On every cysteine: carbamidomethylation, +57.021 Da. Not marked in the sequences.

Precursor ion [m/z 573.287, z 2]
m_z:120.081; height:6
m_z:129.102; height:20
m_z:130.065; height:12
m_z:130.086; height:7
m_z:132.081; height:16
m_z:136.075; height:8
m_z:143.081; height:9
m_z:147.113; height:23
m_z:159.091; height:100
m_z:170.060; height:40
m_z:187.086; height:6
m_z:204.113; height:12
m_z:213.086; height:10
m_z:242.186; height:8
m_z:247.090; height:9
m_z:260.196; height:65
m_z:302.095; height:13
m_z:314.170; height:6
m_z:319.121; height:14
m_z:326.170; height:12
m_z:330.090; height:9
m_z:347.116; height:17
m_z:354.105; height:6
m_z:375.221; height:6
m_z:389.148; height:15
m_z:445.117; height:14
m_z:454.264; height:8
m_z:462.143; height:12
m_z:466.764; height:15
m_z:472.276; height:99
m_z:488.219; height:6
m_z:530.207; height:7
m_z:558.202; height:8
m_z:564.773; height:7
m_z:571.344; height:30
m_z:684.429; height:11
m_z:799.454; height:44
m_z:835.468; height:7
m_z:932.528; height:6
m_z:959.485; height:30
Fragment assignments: 159.091 [imm(W)], 472.276 [y4], 260.196 [y2], 799.454 [y7], 571.344 [y5], 959.485 [y8], 147.113 [y1], 129.102 [y1-H2O], 347.116 [b2], 389.148 [int. CDI], 319.121 [a2], 462.143 [b3], 326.170 [int. PDL], 684.429 [y6], 213.086 [int. PD], 454.264 [y4-H2O], 242.186 [y2-H2O], 130.086 [y1-NH3], 564.773 [precursor-NH3++], 488.219 [int. CDIV], 375.221 [y3]
Rank 1: WCDIVPDLK
Confidence: 99%
Modified residues: only the fixed ones
Molecular formula: C52H80N12O15S
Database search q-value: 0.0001
Precursor neutral mass: 1144.559 Da

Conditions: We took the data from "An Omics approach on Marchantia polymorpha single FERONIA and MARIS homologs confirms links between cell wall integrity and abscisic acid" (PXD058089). This one is from Marchantia polymorpha. Sample details: run type: fraction series; material: thallus with rhizoids; pooled conditions: Tak-1, Tak-2, Mpfer-1, Mpmri-1; extract: strong cation exchange fractionation; fraction: SCX fraction 7. Proteins were cut into peptides with trypsin. Instrument = Q Exactive Plus; fragmentation = HCD.